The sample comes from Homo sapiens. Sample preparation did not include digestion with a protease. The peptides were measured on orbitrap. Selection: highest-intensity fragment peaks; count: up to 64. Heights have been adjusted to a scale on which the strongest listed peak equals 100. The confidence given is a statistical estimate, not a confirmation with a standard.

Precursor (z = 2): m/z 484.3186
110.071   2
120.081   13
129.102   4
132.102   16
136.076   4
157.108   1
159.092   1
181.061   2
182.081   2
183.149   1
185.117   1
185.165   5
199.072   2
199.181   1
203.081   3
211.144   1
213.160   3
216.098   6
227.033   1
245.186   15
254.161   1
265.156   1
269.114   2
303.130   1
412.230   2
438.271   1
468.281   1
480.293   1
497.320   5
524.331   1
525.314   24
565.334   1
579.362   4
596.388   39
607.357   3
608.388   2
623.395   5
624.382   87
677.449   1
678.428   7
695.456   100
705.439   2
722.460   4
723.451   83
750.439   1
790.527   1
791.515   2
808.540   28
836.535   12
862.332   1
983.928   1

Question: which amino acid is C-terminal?
The residue is leucine or isoleucine (L/I).

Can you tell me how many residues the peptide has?
Residues: 9.

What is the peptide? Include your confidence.
- RPTGLVVLL, probability 0.99

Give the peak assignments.
- y1, 132.102
- y2, 245.186
- b2, 254.161
- b4, 412.230
- b5, 525.314
- b6, 624.382
- b7, 723.451
- b8, 836.535
- b6-17, 607.357
- b7-18, 705.439
- a5, 497.320
- a6, 596.388
- a7, 695.456
- a8, 808.540
- int. LV-28, 185.165
- int. LV, 213.160
- int. PTGLV, 468.281

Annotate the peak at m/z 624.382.
The signal at m/z 624.382 is annotated b6: the first 6 residues (RPTGLV), charge 1+.

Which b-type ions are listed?
b2, b4, b5, b6, b7 and b8.

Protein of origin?
E3 ubiquitin-protein ligase UBR3 (UBR3, Q6ZT12), residues 1249 to 1257.